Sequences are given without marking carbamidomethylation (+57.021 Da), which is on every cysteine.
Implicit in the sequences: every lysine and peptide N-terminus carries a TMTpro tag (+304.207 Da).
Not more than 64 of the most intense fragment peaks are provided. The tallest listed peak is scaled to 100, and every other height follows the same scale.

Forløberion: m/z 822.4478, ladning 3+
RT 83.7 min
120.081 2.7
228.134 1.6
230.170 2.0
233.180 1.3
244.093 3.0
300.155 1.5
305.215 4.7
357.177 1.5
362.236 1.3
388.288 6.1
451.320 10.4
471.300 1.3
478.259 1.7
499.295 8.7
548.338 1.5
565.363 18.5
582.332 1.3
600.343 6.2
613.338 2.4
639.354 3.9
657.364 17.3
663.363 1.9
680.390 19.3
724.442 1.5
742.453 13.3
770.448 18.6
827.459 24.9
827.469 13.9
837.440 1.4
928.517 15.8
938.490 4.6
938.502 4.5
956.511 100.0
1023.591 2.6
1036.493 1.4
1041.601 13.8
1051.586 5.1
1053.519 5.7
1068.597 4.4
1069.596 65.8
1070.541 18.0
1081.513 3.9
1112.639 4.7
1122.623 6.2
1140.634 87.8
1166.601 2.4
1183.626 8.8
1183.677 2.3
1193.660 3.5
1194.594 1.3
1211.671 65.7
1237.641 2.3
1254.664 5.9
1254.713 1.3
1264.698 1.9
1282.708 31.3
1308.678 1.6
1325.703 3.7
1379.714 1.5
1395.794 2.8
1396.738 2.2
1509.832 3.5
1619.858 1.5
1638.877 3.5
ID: GHTGIGELAAALNEFDNK (almost certain, 99%)
Elemental formula: C96[13C]14H175N25[15N]4O34
Monoisotopic mass: 2464.3207 Da
Precursor mass error: +0.3 ppm
Matched intensity: 95%
Precursor neutral mass: 2464.322 Da
Ions assigned: {"y(1)": 451.320, "y(2)": 565.363, "y(3)": 680.390, "y(4)": 827.459, "y(6)": 1070.541, "y(7)": 1183.626, "y(8)": 1254.664, "y(9)": 1325.703, "y(10)": 1396.738, "b(1)": 362.236, "b(2)": 499.295, "b(3)": 600.343, "b(4)": 657.364, "b(5)": 770.448, "b(6)": 827.469, "b(7)": 956.511, "b(8)": 1069.596, "b(9)": 1140.634, "b(10)": 1211.671, "b(11)": 1282.708, "b(12)": 1395.794, "b(13)": 1509.832, "b(14)": 1638.877, "y(2)-NH3": 548.338, "y(5)-H2O": 938.490, "y(6)-NH3": 1053.519, "y(7)-NH3": 1166.601, "y(8)-NH3": 1237.641, "y(9)-NH3": 1308.678, "y(10)-NH3": 1379.714, "b(3)-H2O": 582.332, "b(4)-H2O": 639.354, "b(7)-H2O": 938.502, "b(8)-H2O": 1051.586, "b(9)-H2O": 1122.623, "b(10)-H2O": 1193.660, "b(11)-H2O": 1264.698, "a(2)": 471.300, "a(5)": 742.453, "a(7)": 928.517, "a(8)": 1041.601, "a(9)": 1112.639, "a(10)": 1183.677, "a(11)": 1254.713, "internal LN": 228.134, "internal NE": 244.093, "internal IGE": 300.155, "internal LNE": 357.177, "imm F": 120.081, "tag ion": 305.215}

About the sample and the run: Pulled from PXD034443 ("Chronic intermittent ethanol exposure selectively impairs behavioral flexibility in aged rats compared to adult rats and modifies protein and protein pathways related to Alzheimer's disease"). This sample is of Rattus norvegicus origin. The sample: material: hippocampus; time: aged (70 weeks old at start); tmt mix: ethanol gavage and water gavage rats; fraction: 3. Protein digestion was performed with trypsin. The data come from Q Exactive HF.